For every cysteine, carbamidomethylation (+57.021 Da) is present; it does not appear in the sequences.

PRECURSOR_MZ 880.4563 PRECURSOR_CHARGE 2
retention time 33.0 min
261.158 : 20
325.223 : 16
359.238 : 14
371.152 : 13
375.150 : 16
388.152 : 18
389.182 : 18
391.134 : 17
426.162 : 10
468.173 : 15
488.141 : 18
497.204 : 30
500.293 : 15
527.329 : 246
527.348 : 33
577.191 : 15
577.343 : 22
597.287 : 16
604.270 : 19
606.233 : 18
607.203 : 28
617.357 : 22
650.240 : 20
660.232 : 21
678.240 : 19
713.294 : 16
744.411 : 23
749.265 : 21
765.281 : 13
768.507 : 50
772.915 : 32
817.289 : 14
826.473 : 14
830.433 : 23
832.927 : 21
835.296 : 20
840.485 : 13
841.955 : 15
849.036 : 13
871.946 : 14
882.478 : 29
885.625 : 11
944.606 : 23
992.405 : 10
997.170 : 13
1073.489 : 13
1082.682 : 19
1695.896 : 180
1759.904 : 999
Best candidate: TDGAM[Oxidation]DASNLLKPALAR
Conf.: 90%
Modifications: oxidation on M5 | Calculated mass: 1758.8934 Da | Mass error: +2.6 ppm | Intensity explained: 62% | Backbone bonds with an ion: 6 of 16 | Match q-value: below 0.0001 | Protein: Chaperone protein ClpB (clpB, Q57B27) | Organism: Brucella abortus | Measured neutral mass: 1758.898 Da | Order not fixed by the main ion series: T1-D6, N9-L10, L11-K12, P13-A14, L15-R17
Annotation:
261.158 : 20 [none]
325.223 : 16 [none]
359.238 : 14 [y3]
371.152 : 13 [none]
375.150 : 16 [none]
388.152 : 18 [none]
389.182 : 18 [none]
391.134 : 17 [none]
426.162 : 10 [none]
468.173 : 15 [none]
488.141 : 18 [none]
497.204 : 30 [none]
500.293 : 15 [none]
527.329 : 246 [y5]
527.348 : 33 [none]
577.191 : 15 [none]
577.343 : 22 [none]
597.287 : 16 [none]
604.270 : 19 [none]
606.233 : 18 [none]
607.203 : 28 [b6]
617.357 : 22 [none]
650.240 : 20 [none]
660.232 : 21 [b7-H2O]
678.240 : 19 [b7]
713.294 : 16 [none]
744.411 : 23 [none]
749.265 : 21 [none]
765.281 : 13 [b8]
768.507 : 50 [y7]
772.915 : 32 [none]
817.289 : 14 [none]
826.473 : 14 [none]
830.433 : 23 [none]
832.927 : 21 [none]
835.296 : 20 [none]
840.485 : 13 [none]
841.955 : 15 [none]
849.036 : 13 [none]
871.946 : 14 [p-NH3++]
882.478 : 29 [none]
885.625 : 11 [none]
944.606 : 23 [none]
992.405 : 10 [b10]
997.170 : 13 [none]
1073.489 : 13 [none]
1082.682 : 19 [y10]
1695.896 : 180 [none]
1759.904 : 999 [p]

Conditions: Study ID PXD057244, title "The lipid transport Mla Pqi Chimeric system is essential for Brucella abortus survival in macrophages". Sample organism: Brucella abortus. Proteins were proteolysed with trypsin. Which instrument? timsTOF Pro.